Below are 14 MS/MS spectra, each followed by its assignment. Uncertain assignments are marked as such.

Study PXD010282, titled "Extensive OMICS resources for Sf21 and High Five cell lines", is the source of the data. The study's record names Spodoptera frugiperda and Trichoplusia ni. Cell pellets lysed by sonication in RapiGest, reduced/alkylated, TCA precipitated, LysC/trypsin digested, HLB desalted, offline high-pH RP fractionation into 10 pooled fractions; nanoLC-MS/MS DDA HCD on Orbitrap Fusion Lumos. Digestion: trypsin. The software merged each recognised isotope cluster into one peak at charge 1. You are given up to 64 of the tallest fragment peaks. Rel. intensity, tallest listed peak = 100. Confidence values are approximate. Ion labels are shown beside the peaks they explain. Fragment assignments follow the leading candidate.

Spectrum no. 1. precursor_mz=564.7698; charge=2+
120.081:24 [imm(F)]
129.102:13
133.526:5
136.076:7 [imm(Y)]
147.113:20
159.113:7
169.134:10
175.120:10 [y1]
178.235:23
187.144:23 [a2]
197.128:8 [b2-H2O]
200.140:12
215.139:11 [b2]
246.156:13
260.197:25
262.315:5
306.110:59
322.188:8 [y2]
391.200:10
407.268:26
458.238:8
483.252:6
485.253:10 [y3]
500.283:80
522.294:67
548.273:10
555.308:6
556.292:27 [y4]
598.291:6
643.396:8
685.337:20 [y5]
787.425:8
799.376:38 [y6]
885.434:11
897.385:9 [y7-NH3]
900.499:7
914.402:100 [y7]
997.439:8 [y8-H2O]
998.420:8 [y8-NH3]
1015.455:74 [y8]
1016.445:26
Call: ITDNEAYFR
Confidence: high
Monoisotopic mass: 1127.5247 Da
Share of listed intensity explained: 45%
Measured neutral mass: 1127.525 Da

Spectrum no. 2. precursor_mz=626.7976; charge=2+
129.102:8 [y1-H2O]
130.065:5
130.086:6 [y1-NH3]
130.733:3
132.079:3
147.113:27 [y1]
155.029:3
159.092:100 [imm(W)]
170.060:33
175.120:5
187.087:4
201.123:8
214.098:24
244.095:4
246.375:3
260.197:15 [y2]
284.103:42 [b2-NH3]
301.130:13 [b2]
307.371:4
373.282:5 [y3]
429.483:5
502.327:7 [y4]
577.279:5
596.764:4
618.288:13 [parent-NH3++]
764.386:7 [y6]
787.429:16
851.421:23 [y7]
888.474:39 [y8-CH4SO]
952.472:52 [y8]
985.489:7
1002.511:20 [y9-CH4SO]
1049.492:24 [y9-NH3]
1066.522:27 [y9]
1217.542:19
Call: WNTSM[Oxidation]DELLK
Confidence: high
Monoisotopic mass: 1251.5805 Da
Share of listed intensity explained: 73%
Measured neutral mass: 1251.581 Da

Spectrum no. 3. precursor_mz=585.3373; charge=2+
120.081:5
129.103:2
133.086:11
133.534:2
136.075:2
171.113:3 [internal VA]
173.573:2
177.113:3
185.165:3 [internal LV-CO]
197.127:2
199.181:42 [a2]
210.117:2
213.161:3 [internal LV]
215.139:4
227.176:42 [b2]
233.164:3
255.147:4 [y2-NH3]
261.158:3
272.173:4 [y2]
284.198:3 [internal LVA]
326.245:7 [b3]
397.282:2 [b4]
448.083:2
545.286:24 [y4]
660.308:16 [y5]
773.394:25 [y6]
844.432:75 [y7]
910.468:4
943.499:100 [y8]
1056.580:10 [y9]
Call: ILVALDSWPR
Confidence: high
Monoisotopic mass: 1168.6604 Da
Share of listed intensity explained: 89%
Measured neutral mass: 1168.660 Da

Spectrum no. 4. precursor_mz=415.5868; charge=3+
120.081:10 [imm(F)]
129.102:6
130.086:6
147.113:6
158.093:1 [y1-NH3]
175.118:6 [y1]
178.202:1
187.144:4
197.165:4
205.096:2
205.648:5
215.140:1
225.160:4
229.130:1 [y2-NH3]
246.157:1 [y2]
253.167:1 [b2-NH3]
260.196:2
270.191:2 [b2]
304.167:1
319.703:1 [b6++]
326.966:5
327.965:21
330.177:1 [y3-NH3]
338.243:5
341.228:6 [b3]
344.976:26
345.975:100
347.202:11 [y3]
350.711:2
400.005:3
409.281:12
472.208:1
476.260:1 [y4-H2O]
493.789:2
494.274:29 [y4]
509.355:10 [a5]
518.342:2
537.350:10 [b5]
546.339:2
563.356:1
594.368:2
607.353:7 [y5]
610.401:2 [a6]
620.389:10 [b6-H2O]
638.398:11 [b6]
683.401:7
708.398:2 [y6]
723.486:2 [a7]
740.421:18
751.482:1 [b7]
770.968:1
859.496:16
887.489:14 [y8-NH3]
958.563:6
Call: LRAPVTLFTAR
Confidence: high
Monoisotopic mass: 1243.7401 Da
Share of listed intensity explained: 34%
Measured neutral mass: 1243.739 Da

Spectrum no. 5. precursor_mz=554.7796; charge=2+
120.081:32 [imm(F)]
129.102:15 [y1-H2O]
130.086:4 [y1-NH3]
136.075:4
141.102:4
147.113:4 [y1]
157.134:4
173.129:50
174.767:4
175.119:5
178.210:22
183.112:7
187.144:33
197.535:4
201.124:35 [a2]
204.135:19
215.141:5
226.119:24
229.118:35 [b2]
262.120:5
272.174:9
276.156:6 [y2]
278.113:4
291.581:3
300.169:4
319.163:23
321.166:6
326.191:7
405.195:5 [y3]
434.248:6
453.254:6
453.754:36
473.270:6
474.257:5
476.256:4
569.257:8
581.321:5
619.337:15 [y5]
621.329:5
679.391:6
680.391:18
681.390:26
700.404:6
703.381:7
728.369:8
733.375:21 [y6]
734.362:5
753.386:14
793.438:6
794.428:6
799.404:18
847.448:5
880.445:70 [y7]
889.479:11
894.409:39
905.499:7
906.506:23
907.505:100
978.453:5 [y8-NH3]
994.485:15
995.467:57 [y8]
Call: LDFNTIEEK
Confidence: high
Monoisotopic mass: 1107.5448 Da
Share of listed intensity explained: 32%
Measured neutral mass: 1107.545 Da

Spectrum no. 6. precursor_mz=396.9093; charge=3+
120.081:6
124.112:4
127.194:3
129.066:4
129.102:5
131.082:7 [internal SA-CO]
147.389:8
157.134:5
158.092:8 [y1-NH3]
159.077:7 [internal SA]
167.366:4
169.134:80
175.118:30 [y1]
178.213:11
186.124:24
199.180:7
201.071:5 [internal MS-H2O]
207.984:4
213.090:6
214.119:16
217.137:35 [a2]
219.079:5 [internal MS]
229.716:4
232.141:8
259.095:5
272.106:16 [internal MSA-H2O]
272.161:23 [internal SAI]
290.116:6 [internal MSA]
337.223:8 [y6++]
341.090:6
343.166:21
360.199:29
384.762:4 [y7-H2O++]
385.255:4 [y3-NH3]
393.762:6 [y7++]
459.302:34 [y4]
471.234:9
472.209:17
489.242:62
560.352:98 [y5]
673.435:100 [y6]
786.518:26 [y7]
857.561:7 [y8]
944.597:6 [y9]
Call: LMSAILTGVKR
Confidence: high
Monoisotopic mass: 1187.7060 Da
Share of listed intensity explained: 56%
Measured neutral mass: 1187.706 Da

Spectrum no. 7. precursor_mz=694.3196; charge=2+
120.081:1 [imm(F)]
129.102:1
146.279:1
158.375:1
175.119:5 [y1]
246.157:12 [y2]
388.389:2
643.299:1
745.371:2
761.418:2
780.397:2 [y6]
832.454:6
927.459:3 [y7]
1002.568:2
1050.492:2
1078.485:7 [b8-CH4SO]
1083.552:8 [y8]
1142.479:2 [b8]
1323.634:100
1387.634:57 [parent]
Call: [Acetyl]-M[Oxidation]DRFEYIEAR
Confidence: fairly high
Monoisotopic mass: 1386.6238 Da
Share of listed intensity explained: 44%
Measured neutral mass: 1386.625 Da

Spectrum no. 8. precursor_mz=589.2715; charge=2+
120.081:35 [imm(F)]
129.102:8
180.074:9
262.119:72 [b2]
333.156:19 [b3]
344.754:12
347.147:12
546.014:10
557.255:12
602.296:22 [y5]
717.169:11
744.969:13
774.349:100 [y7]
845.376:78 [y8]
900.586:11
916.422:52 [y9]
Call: FNAAGDQGNQR
Confidence: fairly high
Monoisotopic mass: 1176.5272 Da
Share of listed intensity explained: 80%
Measured neutral mass: 1176.528 Da

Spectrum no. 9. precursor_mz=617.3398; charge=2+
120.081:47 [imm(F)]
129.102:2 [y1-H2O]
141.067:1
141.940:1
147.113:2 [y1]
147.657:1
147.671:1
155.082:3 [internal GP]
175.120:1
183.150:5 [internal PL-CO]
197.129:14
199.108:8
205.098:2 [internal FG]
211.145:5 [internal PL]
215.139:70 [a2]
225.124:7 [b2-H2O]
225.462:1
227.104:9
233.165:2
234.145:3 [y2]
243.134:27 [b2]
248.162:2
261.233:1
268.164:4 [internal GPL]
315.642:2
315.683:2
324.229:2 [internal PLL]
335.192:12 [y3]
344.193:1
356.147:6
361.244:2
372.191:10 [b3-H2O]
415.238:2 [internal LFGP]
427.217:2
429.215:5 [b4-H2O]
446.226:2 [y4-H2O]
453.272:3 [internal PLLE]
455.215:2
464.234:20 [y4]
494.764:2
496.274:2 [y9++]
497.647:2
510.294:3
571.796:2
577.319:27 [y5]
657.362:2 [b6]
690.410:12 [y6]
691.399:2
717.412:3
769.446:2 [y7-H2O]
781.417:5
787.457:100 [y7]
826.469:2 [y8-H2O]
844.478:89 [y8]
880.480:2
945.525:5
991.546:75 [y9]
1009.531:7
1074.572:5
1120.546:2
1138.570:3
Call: ELFGPLLETSK
Confidence: high
Monoisotopic mass: 1232.6653 Da
Share of listed intensity explained: 84%
Measured neutral mass: 1232.665 Da

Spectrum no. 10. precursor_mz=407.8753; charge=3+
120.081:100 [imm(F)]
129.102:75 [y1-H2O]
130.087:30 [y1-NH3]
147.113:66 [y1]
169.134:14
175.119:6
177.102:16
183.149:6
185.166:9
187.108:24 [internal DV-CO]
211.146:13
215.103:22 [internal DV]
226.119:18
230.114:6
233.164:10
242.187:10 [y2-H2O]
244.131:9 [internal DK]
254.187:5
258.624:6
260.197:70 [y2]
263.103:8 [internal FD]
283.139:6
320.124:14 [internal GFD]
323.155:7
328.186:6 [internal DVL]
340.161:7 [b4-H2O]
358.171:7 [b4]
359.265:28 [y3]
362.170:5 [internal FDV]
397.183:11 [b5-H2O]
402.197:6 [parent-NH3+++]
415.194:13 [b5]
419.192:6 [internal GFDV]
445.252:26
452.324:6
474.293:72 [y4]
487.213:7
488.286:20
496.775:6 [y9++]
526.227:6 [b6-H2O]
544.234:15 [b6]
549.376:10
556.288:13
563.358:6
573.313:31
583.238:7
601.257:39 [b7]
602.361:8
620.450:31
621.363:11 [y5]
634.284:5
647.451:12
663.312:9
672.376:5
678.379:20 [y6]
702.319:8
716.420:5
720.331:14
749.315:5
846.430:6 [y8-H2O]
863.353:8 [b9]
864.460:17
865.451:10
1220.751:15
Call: GGDKGEGFDVLK
Confidence: high
Monoisotopic mass: 1220.6037 Da
Share of listed intensity explained: 64%
Measured neutral mass: 1220.604 Da

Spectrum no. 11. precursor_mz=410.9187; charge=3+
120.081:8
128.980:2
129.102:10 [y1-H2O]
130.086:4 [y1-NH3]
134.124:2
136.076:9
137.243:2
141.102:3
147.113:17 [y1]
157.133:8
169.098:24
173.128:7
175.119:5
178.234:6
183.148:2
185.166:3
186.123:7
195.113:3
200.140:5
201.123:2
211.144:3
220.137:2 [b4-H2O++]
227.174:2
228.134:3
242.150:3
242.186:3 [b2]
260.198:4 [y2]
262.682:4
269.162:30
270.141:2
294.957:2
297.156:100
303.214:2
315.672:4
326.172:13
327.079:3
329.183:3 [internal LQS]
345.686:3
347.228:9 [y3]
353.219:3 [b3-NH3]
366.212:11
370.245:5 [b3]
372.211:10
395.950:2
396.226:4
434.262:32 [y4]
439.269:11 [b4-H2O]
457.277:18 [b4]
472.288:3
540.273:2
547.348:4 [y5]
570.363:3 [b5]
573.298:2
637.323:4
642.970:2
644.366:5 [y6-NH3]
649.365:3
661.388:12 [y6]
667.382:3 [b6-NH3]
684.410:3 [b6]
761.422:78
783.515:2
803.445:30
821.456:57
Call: KLQSINISSLK
Confidence: high
Monoisotopic mass: 1229.7343 Da
Share of listed intensity explained: 24%
Measured neutral mass: 1229.734 Da

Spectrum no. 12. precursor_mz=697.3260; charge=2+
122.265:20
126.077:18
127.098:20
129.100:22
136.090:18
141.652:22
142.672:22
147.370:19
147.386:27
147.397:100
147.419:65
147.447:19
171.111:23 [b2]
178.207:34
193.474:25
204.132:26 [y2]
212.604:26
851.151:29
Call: LGGGEVC[Carbamidomethyl]EM[Oxidation]QIGK
Confidence: low
Measured neutral mass: 1392.637 Da

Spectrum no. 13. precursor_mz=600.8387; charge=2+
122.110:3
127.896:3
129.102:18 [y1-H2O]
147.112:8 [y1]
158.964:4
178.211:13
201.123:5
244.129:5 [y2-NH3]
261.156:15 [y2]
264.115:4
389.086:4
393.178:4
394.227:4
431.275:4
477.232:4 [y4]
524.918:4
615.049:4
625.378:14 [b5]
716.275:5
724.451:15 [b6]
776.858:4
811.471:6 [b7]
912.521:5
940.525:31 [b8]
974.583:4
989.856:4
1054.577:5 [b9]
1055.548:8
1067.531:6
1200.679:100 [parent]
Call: RLQQVVSENK
Confidence: high
Monoisotopic mass: 1199.6622 Da
Share of listed intensity explained: 71%
Measured neutral mass: 1199.663 Da

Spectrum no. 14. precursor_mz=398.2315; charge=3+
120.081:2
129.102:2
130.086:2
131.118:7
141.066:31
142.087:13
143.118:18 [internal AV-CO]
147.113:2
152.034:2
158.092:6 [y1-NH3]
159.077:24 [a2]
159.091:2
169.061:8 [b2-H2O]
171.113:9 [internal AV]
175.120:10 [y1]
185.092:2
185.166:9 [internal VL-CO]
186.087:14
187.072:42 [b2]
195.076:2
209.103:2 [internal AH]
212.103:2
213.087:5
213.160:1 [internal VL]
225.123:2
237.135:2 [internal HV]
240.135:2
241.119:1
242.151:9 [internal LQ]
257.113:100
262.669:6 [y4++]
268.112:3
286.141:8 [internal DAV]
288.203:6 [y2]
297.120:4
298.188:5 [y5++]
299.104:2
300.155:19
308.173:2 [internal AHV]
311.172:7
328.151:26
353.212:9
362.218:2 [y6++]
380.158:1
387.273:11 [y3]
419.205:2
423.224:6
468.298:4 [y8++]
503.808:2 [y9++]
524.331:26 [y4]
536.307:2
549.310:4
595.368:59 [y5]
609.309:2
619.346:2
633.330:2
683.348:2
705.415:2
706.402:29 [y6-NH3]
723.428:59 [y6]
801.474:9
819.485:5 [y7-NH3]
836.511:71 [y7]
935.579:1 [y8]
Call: ADAVLQAHVLR
Confidence: high
Monoisotopic mass: 1191.6724 Da
Share of listed intensity explained: 60%
Measured neutral mass: 1191.673 Da